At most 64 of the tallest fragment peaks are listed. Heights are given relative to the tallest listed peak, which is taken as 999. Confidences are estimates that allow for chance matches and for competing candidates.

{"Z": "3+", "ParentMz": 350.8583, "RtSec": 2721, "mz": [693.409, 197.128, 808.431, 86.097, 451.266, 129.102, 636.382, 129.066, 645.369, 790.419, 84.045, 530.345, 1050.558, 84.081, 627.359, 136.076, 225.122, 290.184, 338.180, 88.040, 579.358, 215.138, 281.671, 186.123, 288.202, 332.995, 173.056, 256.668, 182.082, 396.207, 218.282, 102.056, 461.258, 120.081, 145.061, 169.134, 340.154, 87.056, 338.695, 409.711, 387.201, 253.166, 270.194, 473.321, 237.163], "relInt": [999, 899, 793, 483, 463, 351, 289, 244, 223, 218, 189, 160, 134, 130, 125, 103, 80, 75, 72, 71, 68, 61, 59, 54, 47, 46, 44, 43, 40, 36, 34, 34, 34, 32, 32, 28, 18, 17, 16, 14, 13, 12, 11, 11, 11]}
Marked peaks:
* 182.082 = y1
* 338.180 = y2
* 451.266 = y3
* 579.358 = y4
* 290.184 = y4 2+
* 636.382 = y5
* 693.409 = y6
* 808.431 = y7
* 461.258 = y8 2+
* 281.671 = y4-NH3 2+
* 338.695 = y6-NH3 2+
* 790.419 = y7-H2O
* 396.207 = y7-NH3 2+
* 225.122 = b2-H2O
* 340.154 = b3-H2O
* 102.056 = a1
* 215.138 = a2
* 1050.558 = parent
* 145.061 = DG-CO internal
* 173.056 = DG internal
* 186.123 = GK internal
* 270.194 = LR internal
* 84.045 = immonium E-H2O
* 84.081 = immonium K-NH3
* 86.097 = immonium L/I
* 88.040 = immonium D
* 136.076 = immonium Y
ID: EIDGGKLRY
Match confidence: near certain, 99%
Close rivals: none close
Calculated monoisotopic mass: 1049.5506 Da; Backbone bonds with an ion: 8 of 8; Protein match: DmX-like protein 1 (DMXL1, Q9Y485); Organism: Homo sapiens

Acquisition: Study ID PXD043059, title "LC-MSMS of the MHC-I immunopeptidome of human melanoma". The sample under study is from Homo sapiens. Recorded for this sample: extract: MHC class I immunoprecipitated peptides. These peptides were analyzed without prior protease digestion. These spectra were measured on orbitrap.